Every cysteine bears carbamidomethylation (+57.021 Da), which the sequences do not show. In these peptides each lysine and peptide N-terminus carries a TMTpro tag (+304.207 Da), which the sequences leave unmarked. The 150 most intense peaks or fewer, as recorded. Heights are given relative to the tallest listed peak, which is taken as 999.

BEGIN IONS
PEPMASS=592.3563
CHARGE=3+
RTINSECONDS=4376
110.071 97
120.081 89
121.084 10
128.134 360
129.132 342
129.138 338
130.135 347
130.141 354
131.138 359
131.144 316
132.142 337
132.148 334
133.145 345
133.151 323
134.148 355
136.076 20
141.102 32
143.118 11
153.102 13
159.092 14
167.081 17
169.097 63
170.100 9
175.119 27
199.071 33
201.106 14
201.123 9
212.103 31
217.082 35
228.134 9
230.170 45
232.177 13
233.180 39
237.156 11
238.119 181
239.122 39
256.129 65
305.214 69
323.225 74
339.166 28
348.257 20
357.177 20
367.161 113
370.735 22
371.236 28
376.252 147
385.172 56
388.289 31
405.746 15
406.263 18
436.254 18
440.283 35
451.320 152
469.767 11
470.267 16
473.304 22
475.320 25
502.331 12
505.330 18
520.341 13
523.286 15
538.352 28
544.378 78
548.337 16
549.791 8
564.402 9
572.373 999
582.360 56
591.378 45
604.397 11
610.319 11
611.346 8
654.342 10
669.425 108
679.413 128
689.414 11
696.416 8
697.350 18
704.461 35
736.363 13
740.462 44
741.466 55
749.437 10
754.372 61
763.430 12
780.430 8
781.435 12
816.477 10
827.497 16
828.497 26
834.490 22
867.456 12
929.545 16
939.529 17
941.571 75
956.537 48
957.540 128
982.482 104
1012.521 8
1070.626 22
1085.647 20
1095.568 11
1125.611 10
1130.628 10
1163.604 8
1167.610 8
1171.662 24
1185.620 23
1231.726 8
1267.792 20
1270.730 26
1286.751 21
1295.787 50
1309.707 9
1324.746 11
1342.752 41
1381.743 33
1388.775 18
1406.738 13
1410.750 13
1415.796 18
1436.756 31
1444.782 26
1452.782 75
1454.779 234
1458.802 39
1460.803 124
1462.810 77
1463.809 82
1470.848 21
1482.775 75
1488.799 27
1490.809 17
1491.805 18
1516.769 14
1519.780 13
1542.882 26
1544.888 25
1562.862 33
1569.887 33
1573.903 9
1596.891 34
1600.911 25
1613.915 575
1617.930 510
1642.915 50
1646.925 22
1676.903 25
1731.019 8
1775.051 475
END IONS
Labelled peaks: none made
Possible sequences: no peptide assigned
Observed mass: 1774.047 Da

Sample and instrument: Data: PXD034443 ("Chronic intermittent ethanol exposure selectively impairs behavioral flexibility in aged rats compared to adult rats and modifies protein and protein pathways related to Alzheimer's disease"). organism=Rattus norvegicus. Sample details: material: hippocampus; time: aged (70 weeks old at start); tmt mix: ethanol gavage and water gavage rats; fraction: 9. The digest was prepared with trypsin. MS/MS acquired on Q Exactive HF.